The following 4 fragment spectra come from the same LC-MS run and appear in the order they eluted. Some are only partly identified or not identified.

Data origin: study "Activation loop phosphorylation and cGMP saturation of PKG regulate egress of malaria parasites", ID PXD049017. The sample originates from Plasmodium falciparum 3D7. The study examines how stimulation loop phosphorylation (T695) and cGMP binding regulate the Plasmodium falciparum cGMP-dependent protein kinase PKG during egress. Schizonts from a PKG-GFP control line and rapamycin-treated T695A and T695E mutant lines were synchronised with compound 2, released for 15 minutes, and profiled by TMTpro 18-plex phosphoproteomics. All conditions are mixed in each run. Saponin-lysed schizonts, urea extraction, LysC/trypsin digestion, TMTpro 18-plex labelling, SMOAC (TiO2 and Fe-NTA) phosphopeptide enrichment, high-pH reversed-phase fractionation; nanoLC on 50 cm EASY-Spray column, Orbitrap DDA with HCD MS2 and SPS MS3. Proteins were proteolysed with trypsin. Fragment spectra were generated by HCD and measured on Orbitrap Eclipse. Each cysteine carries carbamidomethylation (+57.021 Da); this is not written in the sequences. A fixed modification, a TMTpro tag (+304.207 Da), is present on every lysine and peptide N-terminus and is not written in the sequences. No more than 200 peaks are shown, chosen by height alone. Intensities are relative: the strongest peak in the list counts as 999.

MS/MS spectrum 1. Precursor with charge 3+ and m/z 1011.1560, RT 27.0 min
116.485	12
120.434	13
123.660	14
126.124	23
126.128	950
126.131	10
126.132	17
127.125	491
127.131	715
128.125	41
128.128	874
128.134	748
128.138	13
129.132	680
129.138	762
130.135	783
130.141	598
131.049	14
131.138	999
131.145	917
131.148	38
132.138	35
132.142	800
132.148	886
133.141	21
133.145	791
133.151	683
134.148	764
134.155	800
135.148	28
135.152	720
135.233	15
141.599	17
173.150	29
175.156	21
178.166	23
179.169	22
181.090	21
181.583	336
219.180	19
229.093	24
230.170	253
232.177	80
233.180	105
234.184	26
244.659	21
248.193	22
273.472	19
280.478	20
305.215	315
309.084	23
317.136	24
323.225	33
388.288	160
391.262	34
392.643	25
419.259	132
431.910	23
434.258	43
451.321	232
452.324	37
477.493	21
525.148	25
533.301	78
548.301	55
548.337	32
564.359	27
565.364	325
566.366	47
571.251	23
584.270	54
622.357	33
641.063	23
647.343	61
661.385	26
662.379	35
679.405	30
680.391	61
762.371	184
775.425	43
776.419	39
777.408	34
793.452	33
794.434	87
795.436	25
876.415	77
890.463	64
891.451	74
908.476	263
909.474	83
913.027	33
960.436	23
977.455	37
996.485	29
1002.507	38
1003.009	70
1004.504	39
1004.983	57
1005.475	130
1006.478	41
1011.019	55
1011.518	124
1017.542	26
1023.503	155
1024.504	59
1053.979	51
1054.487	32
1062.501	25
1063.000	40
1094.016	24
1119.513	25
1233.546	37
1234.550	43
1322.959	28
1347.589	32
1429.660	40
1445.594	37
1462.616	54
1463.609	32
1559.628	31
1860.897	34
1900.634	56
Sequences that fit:
1) NNNDNENNNDNKN[Deamidated]NNDNK (confidence 0.90)
Peaks accounted for: reporter at 126.124 | reporter at 126.128 | reporter at 126.131 | reporter at 126.132 | reporter at 127.125 | reporter at 127.131 | reporter at 128.125 | reporter at 128.128 | reporter at 128.134 | reporter at 128.138 | reporter at 129.132 | reporter at 129.138 | reporter at 130.135 | reporter at 130.141 | reporter at 131.138 | reporter at 131.145 | reporter at 131.148 | reporter at 132.138 | reporter at 132.142 | reporter at 132.148 | reporter at 133.141 | reporter at 133.145 | reporter at 133.151 | reporter at 134.148 | reporter at 134.155 | reporter at 135.148 | reporter at 135.152 | internal-NN at 229.093 | whole tag at 305.215 | a1 at 391.262 | b1 at 419.259 | y1 at 451.321 | y1 13C at 452.324 | b2 at 533.301 | y2-17 at 548.337 | y2 at 565.364 | y2 13C at 566.366 | b3 at 647.343 | y3-18 at 662.379 | y3 at 680.391 | b4 at 762.371 | y4-18 at 776.419 | y4-17 at 777.408 | y4 at 794.434 | y4 13C at 795.436 | b5 at 876.415 | y5-18 at 890.463 | y5-17 at 891.451 | y5 at 908.476 | y5 13C at 909.474 | b12^2 at 1004.983 | y6 at 1023.503 | y6 13C at 1024.504 | b13-17^2 at 1053.979 | b13-17^2 13C at 1054.487 | b13^2 at 1062.501 | b13^2 13C at 1063.000 | b8 at 1233.546 | b8 13C at 1234.550 | b9 at 1347.589 | b10-17 at 1445.594 | b10 at 1462.616 | b10 13C at 1463.609 | b11-17 at 1559.628

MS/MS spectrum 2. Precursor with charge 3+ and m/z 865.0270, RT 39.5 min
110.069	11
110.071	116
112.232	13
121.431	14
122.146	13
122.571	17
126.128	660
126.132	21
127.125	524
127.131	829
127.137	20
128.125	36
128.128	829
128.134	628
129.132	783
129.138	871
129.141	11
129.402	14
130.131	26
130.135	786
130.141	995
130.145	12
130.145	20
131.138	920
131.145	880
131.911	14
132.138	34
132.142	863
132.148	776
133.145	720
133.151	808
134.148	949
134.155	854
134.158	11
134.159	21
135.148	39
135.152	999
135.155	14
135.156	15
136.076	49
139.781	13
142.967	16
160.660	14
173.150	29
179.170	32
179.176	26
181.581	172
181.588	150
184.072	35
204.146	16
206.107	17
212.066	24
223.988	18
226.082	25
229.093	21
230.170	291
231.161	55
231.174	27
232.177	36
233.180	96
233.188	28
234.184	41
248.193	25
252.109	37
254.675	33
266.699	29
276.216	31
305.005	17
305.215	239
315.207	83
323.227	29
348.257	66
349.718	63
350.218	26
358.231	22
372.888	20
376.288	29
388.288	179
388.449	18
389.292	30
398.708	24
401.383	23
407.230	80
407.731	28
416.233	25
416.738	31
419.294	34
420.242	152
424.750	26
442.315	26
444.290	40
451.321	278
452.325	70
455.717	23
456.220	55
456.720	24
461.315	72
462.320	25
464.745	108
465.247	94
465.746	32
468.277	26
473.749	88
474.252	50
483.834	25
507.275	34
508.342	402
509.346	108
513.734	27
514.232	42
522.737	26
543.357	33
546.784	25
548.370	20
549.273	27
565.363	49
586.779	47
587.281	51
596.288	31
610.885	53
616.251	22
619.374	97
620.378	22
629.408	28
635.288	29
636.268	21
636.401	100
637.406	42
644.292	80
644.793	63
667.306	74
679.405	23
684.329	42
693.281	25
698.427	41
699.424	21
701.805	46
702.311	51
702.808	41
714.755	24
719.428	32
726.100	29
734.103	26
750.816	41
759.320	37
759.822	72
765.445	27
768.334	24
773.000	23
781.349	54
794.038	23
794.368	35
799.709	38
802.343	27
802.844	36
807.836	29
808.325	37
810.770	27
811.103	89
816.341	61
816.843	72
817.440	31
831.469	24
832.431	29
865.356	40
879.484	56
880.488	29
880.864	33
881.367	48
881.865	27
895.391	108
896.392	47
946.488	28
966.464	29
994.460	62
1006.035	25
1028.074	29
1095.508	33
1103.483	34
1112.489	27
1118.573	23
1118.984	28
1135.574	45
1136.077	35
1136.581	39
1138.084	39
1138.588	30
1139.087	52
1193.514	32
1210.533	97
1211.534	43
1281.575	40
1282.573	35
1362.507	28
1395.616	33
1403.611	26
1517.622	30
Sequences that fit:
1) RVS[Phospho]S[Phospho]DDEDDDDNEQGK with an M+1 precursor (confidence 0.99)
Peaks accounted for: reporter at 126.128 | reporter at 126.132 | reporter at 127.125 | reporter at 127.131 | reporter at 127.137 | reporter at 128.125 | reporter at 128.128 | reporter at 128.134 | reporter at 129.132 | reporter at 129.138 | reporter at 129.141 | reporter at 130.131 | reporter at 130.135 | reporter at 130.141 | reporter at 130.145 | reporter at 130.145 | reporter at 131.138 | reporter at 131.145 | reporter at 132.138 | reporter at 132.142 | reporter at 132.148 | reporter at 133.145 | reporter at 133.151 | reporter at 134.148 | reporter at 134.155 | reporter at 134.158 | reporter at 134.159 | reporter at 135.148 | reporter at 135.152 | reporter at 135.155 | reporter at 135.156 | b1^2 at 231.161 | y2^2 at 254.675 | whole tag at 305.215 | b3-98^2 at 315.207 | b4-98^2 at 398.708 | y1 at 451.321 | y1 13C at 452.325 | b5-98^2 at 456.220 | b5-98^2 13C at 456.720 | b1 at 461.315 | b1 13C at 462.320 | y2 at 508.342 | y2 13C at 509.346 | b6-98^2 at 513.734 | b6-98^2 13C at 514.232 | b2-17 at 543.357 | y3-17 at 619.374 | y3-17 13C at 620.378 | b3-98 at 629.408 | y3 at 636.401 | y3 13C at 637.406 | b9-98^2 at 693.281 | y4 at 765.445 | y5 at 879.484 | y5 13C at 880.488

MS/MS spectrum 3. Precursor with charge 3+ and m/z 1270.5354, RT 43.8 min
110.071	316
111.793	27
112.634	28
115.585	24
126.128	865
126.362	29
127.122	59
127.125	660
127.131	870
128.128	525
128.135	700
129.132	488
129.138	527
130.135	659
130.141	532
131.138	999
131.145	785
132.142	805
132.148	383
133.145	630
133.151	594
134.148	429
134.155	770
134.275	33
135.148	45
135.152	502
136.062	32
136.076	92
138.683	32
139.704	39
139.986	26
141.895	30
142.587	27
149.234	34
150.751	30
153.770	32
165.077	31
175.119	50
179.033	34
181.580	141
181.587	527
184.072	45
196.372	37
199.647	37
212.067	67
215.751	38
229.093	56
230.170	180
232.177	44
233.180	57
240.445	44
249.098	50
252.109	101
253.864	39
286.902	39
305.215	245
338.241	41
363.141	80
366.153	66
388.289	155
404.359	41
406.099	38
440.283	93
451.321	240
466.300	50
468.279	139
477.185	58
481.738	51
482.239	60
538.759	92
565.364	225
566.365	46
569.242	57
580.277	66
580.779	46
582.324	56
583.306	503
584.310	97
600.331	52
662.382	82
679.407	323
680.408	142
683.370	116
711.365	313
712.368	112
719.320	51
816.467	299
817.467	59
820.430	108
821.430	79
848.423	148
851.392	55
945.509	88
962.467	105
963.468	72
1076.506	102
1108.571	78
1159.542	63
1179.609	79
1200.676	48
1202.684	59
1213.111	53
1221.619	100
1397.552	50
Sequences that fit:
1) YDQHNNM[Oxidation]YDYNNNNNNS[Phospho]NAYEHNNK with an M+1 precursor (confidence 0.30)
2) YDQHNNM[Oxidation]YDY[Phospho]NNNNNNSNAYEHNNK with an M+1 precursor (confidence 0.30)
3) YDQHNNM[Oxidation]Y[Phospho]DYNNNNNNSNAYEHNNK with an M+1 precursor (confidence 0.20)
4) YDQHNNM[Oxidation]Y[Phospho]DYNNNNNNSN[Deamidated]AYEHNNK (confidence 0.05)
Peaks accounted for for the leading candidate: immonium H at 110.071 | reporter at 126.128 | reporter at 127.122 | reporter at 127.125 | reporter at 127.131 | reporter at 128.128 | reporter at 128.135 | reporter at 129.132 | reporter at 129.138 | reporter at 130.135 | reporter at 130.141 | reporter at 131.138 | reporter at 131.145 | reporter at 132.142 | reporter at 132.148 | reporter at 133.145 | reporter at 133.151 | reporter at 134.148 | reporter at 134.155 | reporter at 135.148 | reporter at 135.152 | immonium Y at 136.076 | internal-NN at 229.093 | internal-HN at 252.109 | whole tag at 305.215 | internal-HNN at 366.153 | a1 at 440.283 | y1 at 451.321 | b1 at 468.279 | b5^2 at 481.738 | b5^2 13C at 482.239 | b6^2 at 538.759 | y2 at 565.364 | y2 13C at 566.365 | b2 at 583.306 | b2 13C at 584.310 | y3-17 at 662.382 | y3 at 679.407 | y3 13C at 680.408 | a3 at 683.370 | b3 at 711.365 | b3 13C at 712.368 | y4 at 816.467 | y4 13C at 817.467 | a4 at 820.430 | a4 13C at 821.430 | b4 at 848.423 | y5 at 945.509 | b5 at 962.467 | b5 13C at 963.468 | b6 at 1076.506 | y6 at 1108.571 | b7-64 at 1159.542 | y7 at 1179.609

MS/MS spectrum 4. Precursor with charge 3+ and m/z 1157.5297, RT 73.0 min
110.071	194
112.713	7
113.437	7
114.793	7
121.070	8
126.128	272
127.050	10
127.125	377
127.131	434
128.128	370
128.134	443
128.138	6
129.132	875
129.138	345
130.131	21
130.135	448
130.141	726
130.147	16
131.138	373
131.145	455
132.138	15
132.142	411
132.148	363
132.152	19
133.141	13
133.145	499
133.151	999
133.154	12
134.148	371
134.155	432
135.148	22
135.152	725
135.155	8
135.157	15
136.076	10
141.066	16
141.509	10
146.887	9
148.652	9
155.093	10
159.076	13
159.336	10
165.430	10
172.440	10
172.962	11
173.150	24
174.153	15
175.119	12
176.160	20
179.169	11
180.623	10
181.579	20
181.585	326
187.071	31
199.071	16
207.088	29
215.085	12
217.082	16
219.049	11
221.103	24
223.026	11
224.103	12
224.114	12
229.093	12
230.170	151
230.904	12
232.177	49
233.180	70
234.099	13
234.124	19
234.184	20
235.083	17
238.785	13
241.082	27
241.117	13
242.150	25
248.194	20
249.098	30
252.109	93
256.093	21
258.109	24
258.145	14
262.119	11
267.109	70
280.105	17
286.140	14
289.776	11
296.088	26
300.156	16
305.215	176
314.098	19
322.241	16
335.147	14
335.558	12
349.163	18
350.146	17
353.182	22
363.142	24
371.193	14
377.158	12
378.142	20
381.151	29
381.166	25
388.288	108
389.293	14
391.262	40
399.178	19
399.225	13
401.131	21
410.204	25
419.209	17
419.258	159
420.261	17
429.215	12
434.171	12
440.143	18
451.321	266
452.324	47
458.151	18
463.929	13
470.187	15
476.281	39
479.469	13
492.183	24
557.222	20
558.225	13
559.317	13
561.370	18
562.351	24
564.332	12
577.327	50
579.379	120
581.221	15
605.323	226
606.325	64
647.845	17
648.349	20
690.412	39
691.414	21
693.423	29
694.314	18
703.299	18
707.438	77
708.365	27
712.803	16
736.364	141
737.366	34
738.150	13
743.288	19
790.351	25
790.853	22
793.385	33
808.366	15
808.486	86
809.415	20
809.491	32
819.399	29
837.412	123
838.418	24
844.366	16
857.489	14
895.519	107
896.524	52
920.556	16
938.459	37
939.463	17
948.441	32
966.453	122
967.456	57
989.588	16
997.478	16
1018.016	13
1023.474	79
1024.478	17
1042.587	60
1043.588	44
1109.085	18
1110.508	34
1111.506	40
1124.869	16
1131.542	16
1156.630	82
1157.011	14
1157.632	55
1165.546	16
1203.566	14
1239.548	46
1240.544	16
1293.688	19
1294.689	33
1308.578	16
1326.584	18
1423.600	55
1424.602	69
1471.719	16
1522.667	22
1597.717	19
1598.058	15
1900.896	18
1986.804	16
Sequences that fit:
1) NGEMTEGSES[Phospho]DVGELQEHNFSTQQK with an M+1 precursor (confidence 0.95)
Peaks accounted for: immonium H at 110.071 | reporter at 126.128 | reporter at 127.125 | reporter at 127.131 | reporter at 128.128 | reporter at 128.134 | reporter at 128.138 | reporter at 129.132 | reporter at 129.138 | reporter at 130.131 | reporter at 130.135 | reporter at 130.141 | reporter at 130.147 | reporter at 131.138 | reporter at 131.145 | reporter at 132.138 | reporter at 132.142 | reporter at 132.148 | reporter at 132.152 | reporter at 133.141 | reporter at 133.145 | reporter at 133.151 | reporter at 133.154 | reporter at 134.148 | reporter at 134.155 | reporter at 135.148 | reporter at 135.152 | reporter at 135.155 | reporter at 135.157 | internal-GE-28 at 159.076 | internal-GE at 187.071 | internal-SE-18 at 199.071 | internal-SE at 217.082 | internal-HN-28 at 224.114 | internal-NF-28 at 234.124 | internal-LQ at 242.150 | internal-EH-18 at 249.098 | internal-HN at 252.109 | internal-QE at 258.109 | internal-NF at 262.119 | internal-EH at 267.109 | internal-VGE at 286.140 | internal-GEL at 300.156 | whole tag at 305.215 | internal-ELQ-18 at 353.182 | internal-EHN-18 at 363.142 | internal-ELQ at 371.193 | internal-EHN at 381.151 | a1 at 391.262 | internal-HNF at 399.178 | internal-VGEL at 399.225 | b1 at 419.258 | b1 13C at 420.261 | y1 at 451.321 | y1 13C at 452.324 | b2 at 476.281 | y2-18 at 561.370 | y2-17 at 562.351 | a3 at 577.327 | y2 at 579.379 | b3 at 605.323 | b3 13C at 606.325 | y3-17 at 690.412 | y3-17 13C at 691.414 | y3 at 707.438 | a4 at 708.365 | b4 at 736.364 | b4 13C at 737.366 | y4 at 808.486 | a5 at 809.415 | y4 13C at 809.491 | b5-18 at 819.399 | b5 at 837.412 | b5 13C at 838.418 | y5 at 895.519 | y5 13C at 896.524 | a6 at 938.459 | a6 13C at 939.463 | b6-18 at 948.441 | b6 at 966.453 | b6 13C at 967.456 | b7 at 1023.474 | b7 13C at 1024.478 | y6 at 1042.587 | y6 13C at 1043.588 | b8 at 1110.508 | b8 13C at 1111.506 | b9 at 1239.548 | b9 13C at 1240.544 | y8 at 1293.688 | y8 13C at 1294.689 | b10-98 at 1308.578 | b11-98 at 1423.600 | b11-98 13C at 1424.602 | b12-98 at 1522.667